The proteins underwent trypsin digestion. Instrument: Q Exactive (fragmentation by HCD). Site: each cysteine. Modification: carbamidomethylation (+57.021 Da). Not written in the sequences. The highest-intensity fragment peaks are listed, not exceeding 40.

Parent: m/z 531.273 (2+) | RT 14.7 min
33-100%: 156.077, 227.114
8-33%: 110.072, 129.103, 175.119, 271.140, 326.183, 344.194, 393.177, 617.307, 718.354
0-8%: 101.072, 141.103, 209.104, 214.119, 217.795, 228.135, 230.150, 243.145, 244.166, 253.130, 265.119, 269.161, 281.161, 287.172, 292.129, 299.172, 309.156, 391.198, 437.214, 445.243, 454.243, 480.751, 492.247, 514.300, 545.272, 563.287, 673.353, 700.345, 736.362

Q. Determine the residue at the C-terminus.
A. The residue is histidine (H).

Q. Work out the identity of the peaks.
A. immonium Q 101.072 | immonium H 110.072 | y1 156.077 | y2-H2O 209.104 | y2 227.114 | internal QV 228.135 | internal TY 265.119 | internal YQ 292.129 | internal QVA 299.172 | y5(2+) 309.156 | y3 326.183 | b2 344.194 | internal YQV 391.198 | internal TYQ 393.177 | y4-NH3 437.214 | b3 445.243 | y4 454.243 | y7(2+) 480.751 | internal TYQV 492.247 | y5 617.307 | y6-H2O 700.345 | y6 718.354 | b5 736.362

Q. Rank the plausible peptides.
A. TK(+114.04)TYQVAH (prob. 99%)